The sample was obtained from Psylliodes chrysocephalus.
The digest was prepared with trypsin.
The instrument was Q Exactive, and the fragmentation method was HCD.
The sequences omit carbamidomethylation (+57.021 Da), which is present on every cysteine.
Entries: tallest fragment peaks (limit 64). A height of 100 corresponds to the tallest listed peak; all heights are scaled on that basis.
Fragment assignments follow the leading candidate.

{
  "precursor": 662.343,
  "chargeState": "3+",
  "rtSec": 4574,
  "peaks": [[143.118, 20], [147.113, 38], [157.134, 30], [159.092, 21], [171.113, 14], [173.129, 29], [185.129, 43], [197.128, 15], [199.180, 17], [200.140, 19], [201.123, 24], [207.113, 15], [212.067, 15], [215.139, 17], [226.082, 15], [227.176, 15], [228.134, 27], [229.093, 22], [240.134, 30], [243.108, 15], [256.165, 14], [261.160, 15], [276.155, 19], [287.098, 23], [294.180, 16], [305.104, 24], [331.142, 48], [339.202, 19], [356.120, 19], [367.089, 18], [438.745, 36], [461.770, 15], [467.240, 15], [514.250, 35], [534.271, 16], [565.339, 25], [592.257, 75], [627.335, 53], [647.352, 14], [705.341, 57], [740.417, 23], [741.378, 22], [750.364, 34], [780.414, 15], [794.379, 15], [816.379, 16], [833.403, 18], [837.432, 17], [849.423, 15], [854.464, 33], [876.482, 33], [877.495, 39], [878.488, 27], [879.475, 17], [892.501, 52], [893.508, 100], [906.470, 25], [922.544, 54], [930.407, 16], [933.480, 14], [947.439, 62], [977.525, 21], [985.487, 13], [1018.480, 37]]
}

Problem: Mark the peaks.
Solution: 147.113 is y1; 276.155 is y2; 592.257 is y5; 705.341 is y6; 833.403 is y7; 947.439 is y8; 1018.480 is y9; 185.129 is b2; 256.165 is b3; 514.250 is b5; 627.335 is b6; 740.417 is b7; 854.464 is b8; 816.379 is y7-NH3; 930.407 is y8-NH3; 837.432 is b8-NH3; 157.134 is a2

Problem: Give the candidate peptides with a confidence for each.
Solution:
* IAAEELINLANQLSNDEK 0.99

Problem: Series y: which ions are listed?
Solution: y1, y2, y5, y6, y7, y8 and y9.

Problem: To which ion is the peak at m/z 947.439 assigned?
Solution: Peak at m/z 947.439, assigned y8: the last 8 residues (NQLSNDEK), charge 1+.

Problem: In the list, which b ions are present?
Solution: b2, b3, b5, b6, b7 and b8.